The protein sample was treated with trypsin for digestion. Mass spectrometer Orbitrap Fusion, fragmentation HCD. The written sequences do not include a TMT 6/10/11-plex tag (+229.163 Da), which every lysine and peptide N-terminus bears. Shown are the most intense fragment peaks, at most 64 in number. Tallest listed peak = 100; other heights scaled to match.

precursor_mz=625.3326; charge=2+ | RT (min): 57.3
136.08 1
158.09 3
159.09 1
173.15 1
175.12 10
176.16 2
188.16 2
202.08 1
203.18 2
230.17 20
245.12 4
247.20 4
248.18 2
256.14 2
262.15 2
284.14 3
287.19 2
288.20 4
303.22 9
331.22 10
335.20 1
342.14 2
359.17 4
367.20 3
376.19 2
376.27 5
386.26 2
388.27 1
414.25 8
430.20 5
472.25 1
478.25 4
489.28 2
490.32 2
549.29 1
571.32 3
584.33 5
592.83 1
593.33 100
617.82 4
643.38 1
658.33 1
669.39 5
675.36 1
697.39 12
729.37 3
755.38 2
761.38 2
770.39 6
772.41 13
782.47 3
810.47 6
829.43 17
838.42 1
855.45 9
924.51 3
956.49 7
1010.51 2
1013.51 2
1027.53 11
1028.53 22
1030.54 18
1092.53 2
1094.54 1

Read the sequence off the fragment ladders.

A neutral mass of 1248.651 Da follows from the precursor at m/z 625.3326 with charge 2+.

y series read C-terminus first; origin at water plus a proton (19.018):
y1 175.12: +156.10 = R
y2 262.15: +87.03 = S
y3 376.19: +114.04 = N
y4 489.28: +113.09 = L/I
y5 675.36: +186.08 = W
y6 772.41: +97.05 = P
Remaining mass between the last y ion and MH+: 477.25 = perhaps M(+15.99) + T, after taking off the terminal +229.16 (order unknown)

Here is the b series, read from the N-terminus and starting from a proton (1.007):
b1 331.22: +330.21 = T with the terminal +229.16
b2 478.25: +147.03 = M(+15.99)
b4 761.38: +283.13 = perhaps P + W (order unknown)

The peptide that matches is TM[Oxidation]PWLNSR, with a calculated mass of 1248.649 Da. The mass differences alone cannot distinguish L from I.

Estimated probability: 0.99
Peak labels: 158.09 y1-17 | 159.09 imm(W) | 175.12 y1 | 230.17 cleaved tag | 245.12 y2-17 | 262.15 y2 | 303.22 a1 | 331.22 b1 | 359.17 y3-17 | 376.19 y3 | 414.25 b2-64 | 472.25 y4-17 | 478.25 b2 | 489.28 y4 | 593.33 parent-64^2+ | 658.33 y5-17 | 675.36 y5 | 697.39 b4-64 | 755.38 y6-17 | 761.38 b4 | 772.41 y6 | 810.47 b5-64 | 855.45 y7-64 | 924.51 b6-64